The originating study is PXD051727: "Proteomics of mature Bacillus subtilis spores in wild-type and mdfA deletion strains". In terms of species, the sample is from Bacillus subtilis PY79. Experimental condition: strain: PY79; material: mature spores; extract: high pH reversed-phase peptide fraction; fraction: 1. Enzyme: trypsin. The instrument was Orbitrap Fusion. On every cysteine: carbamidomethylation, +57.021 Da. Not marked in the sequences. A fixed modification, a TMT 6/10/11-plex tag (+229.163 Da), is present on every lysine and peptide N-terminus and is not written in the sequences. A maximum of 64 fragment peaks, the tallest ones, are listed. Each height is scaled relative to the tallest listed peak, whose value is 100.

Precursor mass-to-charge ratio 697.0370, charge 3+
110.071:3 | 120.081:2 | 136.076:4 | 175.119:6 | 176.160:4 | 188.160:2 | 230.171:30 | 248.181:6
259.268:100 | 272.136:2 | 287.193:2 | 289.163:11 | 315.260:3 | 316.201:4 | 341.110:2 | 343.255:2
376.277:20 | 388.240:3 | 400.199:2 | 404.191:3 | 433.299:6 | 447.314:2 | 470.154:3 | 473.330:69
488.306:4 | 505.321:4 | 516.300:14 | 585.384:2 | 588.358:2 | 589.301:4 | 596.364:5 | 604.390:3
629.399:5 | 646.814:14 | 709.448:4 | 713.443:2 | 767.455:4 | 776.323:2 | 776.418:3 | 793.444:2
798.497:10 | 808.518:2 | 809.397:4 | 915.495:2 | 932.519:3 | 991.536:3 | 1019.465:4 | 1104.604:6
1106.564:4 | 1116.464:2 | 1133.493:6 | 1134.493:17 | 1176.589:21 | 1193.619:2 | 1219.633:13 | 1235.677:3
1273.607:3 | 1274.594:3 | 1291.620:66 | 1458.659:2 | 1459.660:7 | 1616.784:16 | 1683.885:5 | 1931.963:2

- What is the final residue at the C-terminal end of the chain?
  Residue: lysine (K).

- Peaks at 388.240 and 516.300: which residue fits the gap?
  gap=128.060; residue=glutamine (Q); residue mass=128.059

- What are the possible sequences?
  GTQPYREDDPLDPK
Match confidence: very high

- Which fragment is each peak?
  immonium Y = 136.076, tag ion = 230.171, b(1) = 287.193, y(1) = 376.277, b(2) = 388.240, y(2) = 473.330, a(3) = 488.306, b(3) = 516.300, y(3) = 588.358, internal PYREDD = 776.323, b(5) = 776.418, y(5) = 798.497, b(6)-NH3 = 915.495, b(6) = 932.519, b(8) = 1176.589, b(9)-H2O = 1273.607, b(9)-NH3 = 1274.594, b(9) = 1291.620, b(12) = 1616.784

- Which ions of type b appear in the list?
  b1, b2, b3, b5, b6, b8, b9 and b12.

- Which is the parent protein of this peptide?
  Spore coat polysaccharide biosynthesis protein SpsK (spsK, P39631), residues 110 to 123.

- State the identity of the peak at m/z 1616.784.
  Peak at m/z 1616.784, assigned b(12): the first 12 residues (GTQPYREDDPLD), charge 1+.